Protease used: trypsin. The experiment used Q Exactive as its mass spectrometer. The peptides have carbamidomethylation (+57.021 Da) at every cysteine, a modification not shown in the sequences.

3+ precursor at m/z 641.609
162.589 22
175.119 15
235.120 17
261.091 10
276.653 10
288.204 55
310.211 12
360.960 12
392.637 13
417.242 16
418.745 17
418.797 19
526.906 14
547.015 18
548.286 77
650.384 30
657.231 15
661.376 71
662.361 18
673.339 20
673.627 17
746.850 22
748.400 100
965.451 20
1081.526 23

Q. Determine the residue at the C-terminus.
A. That is arginine (R).

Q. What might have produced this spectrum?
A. NDSNHEGGFGCSLMELR 0.99

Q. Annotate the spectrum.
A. 175.119 y(1), 261.091 int(ME), 288.204 y(2), 417.242 y(3), 548.286 y(4), 661.376 y(5), 746.850 y(13)++, 748.400 y(6), 965.451 y(8)

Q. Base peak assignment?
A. What appears at m/z 748.400 is y(6), namely the last 6 residues (SLMELR), charge 1+.

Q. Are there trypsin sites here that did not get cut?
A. No site was missed.

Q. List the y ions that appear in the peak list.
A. y1, y2, y3, y4, y5, y6, y8 and y13.